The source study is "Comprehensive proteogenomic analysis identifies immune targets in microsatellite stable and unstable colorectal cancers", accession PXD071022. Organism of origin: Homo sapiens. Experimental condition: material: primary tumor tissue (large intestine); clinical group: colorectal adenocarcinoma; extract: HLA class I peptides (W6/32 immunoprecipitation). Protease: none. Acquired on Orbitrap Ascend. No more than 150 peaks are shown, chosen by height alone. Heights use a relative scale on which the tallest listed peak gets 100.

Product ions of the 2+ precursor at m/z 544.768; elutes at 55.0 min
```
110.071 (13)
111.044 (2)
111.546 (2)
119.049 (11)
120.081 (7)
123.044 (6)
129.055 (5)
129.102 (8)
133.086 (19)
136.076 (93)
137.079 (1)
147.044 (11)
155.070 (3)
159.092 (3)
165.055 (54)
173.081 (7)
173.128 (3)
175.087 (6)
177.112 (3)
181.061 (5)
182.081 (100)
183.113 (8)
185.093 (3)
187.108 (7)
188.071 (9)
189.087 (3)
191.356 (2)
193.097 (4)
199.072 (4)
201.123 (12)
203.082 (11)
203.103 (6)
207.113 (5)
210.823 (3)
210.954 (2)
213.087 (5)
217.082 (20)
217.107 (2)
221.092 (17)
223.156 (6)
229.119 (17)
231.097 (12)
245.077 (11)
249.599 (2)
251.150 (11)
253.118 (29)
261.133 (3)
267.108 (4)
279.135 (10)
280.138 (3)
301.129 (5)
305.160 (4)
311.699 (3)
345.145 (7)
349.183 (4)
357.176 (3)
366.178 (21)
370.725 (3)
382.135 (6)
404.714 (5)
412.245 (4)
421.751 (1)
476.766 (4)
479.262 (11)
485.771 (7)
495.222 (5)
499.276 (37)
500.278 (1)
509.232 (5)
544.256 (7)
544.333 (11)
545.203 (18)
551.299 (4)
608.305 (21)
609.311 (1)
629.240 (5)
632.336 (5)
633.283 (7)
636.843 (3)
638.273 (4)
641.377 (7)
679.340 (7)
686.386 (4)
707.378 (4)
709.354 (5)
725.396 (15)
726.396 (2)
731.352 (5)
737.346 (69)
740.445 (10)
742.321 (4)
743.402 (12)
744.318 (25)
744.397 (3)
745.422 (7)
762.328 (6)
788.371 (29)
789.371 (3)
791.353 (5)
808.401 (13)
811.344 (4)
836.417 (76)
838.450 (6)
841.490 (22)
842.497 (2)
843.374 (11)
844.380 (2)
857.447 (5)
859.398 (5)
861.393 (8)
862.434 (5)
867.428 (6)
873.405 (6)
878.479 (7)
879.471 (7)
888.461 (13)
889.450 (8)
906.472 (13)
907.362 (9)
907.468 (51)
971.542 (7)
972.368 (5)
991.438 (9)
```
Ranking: {"VEHIEEVAY": "very high, 99%"}
PTMs: none
Calculated mass: 1087.5186 Da
Organism: Homo sapiens
Observed mass: 1087.521 Da
Peak identities: 110.07 immonium H, 136.08 immonium Y, 137.08 immonium Y M+1, 182.08 y1+, 201.12 a2+, 223.16 internal HI-CO, 229.12 b2+, 251.15 internal HI, 253.12 y2+, 267.11 internal EH, 366.18 b3+, 479.26 b4+, 509.23 internal EHIE, 608.31 b5+, 609.31 b5+ M+1, 709.35 a6+, 737.35 b6+, 836.42 b7+, 889.45 b8-H2O+